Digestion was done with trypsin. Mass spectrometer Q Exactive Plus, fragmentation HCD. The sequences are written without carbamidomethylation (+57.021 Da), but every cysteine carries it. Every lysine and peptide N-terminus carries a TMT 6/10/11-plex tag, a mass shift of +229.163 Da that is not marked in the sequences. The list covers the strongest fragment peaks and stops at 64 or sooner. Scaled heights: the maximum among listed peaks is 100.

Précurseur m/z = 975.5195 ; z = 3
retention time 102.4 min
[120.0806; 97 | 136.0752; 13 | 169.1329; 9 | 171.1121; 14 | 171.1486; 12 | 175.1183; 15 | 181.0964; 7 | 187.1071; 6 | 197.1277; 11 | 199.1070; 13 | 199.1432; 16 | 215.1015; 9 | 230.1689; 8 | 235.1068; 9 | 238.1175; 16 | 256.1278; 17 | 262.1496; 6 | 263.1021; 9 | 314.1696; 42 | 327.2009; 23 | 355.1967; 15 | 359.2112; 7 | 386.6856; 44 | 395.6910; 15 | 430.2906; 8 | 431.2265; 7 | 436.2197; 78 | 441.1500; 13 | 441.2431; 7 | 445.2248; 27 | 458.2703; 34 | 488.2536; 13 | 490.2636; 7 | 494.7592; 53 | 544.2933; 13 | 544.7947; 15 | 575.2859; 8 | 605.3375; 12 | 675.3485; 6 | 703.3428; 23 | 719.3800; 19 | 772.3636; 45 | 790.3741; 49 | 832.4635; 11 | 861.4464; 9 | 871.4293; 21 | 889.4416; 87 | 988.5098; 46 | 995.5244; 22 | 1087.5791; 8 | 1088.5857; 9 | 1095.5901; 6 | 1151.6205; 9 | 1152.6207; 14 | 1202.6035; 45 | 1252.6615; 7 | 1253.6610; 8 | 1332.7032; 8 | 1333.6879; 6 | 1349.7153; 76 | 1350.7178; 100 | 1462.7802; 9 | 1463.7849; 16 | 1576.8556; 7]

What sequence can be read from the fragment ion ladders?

Precursor at m/z 975.5195 and 3+, hence neutral mass 2923.537 Da.

Start at 19.018 (water plus a proton) and follow the y series from the C-terminus:
y1 175.1183: +156.1005 = R
y2 262.1496: +87.0313 = S
y4 458.2703: +196.1207 = a gap (could be P + V, in either order)
y5 605.3375: +147.0672 = F
y6 719.3800: +114.0425 = N
y7 832.4635: +113.0835 = L/I
y8 995.5244: +163.0609 = Y
y 1151.6205: +156.0961 = a gap (could be R, or G + V, in either order)
y 1252.6615: +101.0410 = T
y 1349.7153: +97.0538 = P
Gap from the last y ion to MH+: 1574.83 = a gap, left open

The b ladder begins at 1.007 (a proton) and is read from the N-terminus:
b1 359.2112: +358.2039 = E with the terminal +229.16
b2 488.2536: +129.0424 = E
b3 575.2859: +87.0323 = S
b4 703.3428: +128.0569 = Q
b5 790.3741: +87.0313 = S
b6 889.4416: +99.0675 = V
b7 988.5098: +99.0682 = V
b8 1087.5791: +99.0693 = V
b9 1202.6035: +115.0244 = D

b 1202.6035 plus y 1349.7153 differs from the neutral mass plus two protons by 373.23 = a gap, left open

Combined: EESQSVVVD[373.23]PT[156.0961]YLNF[196.1207]SR. These steps give only the mass of each gap. L = Leu or Ile.

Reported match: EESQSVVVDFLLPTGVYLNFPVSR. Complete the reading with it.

- FLL: calculated 373.237, observed 373.23
- GV: calculated 156.090, observed 156.0961
- PV: calculated 196.121, observed 196.1207
Whole peptide: calculated 2923.553 Da, measured 2923.537.

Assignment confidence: 99%
Peak annotations: y12 M+1 (1350.72), immonium F (120.08), b6 (889.44), y12 (1349.72), b5 (790.37), b7 (988.51), b9 (1202.60), b5-18 (772.36), int VVD (314.17), y4 (458.27), b4 (703.34), y8 (995.52), b6-18 (871.43), y6 (719.38), int PTG (256.13), int PTG-18 (238.12), int VV (199.14), int PTGV (355.20), y1 (175.12), int PT-28 (171.11), int PT (199.11), immonium Y (136.08), b2 (488.25), int VV-28 (171.15), y5 (605.34), y7 (832.46), int PV (197.13), b8 M+1 (1088.59), int PV-28 (169.13), int DF (263.10), a6 (861.45), parent^2 (1462.78), int VD (215.10), y10 (1151.62), int DF-28 (235.11), b8 (1087.58), y11 M+1 (1253.66), b3 (575.29), tag ion (230.17), y4-17 (441.24), b1 (359.21), int VYLN (490.26), int PT-18 (181.10), int FPVS (431.23), y11 (1252.66), y2 (262.15), int SV (187.11), a4 (675.35)